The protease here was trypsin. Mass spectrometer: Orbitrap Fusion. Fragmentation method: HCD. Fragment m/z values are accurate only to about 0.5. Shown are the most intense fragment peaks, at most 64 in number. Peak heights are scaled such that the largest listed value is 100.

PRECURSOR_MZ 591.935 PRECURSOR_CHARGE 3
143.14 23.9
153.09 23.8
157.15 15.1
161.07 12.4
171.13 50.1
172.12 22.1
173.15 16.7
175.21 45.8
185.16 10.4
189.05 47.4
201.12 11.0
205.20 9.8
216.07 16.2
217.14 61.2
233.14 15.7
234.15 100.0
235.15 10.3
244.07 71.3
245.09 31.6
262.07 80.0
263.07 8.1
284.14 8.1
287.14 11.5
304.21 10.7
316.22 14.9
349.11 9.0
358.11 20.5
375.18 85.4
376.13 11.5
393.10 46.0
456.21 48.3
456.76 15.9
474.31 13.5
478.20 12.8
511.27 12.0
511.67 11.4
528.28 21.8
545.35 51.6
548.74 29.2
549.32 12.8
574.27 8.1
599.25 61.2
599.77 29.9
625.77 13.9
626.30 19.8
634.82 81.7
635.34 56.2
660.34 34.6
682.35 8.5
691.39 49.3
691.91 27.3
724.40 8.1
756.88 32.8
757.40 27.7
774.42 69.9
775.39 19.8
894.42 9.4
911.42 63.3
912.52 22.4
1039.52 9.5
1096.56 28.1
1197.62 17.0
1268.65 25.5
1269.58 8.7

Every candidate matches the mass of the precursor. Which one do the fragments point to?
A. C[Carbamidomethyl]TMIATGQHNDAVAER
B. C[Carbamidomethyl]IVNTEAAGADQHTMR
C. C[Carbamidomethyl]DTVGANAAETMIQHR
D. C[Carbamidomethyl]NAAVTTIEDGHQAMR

Option A, C[Carbamidomethyl]TMIATGQHNDAVAER. Compare the matched b and y ions: 20 for A, 2 for B, 3 for C and 6 for D.

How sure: secure, 99%
Peak labels:
* 157.15 = y1-H2O+
* 175.21 = y1+
* 234.15 = a2+
* 244.07 = b2-H2O+
* 262.07 = b2+
* 287.14 = y2-NH3+
* 304.21 = y2+
* 375.18 = y3+
* 376.13 = y3+ iso1
* 393.10 = b3+
* 456.21 = y8++
* 474.31 = y4+
* 478.20 = a4+
* 511.27 = y9-H2O++
* 528.28 = y5-NH3+
* 545.35 = y5+
* 548.74 = y10++ or b10-H2O++
* 599.25 = y11++
* 625.77 = y12-H2O++
* 634.82 = y12++
* 660.34 = y6+
* 682.35 = y13-H2O++
* 691.39 = y13++
* 756.88 = y14++
* 774.42 = y7+
* 775.39 = y7+ iso1
* 894.42 = y8-NH3+
* 911.42 = y8+
* 912.52 = y8+ iso1
* 1039.52 = y9+
* 1096.56 = y10+
* 1197.62 = y11+
* 1268.65 = y12+
* 1269.58 = y12+ iso1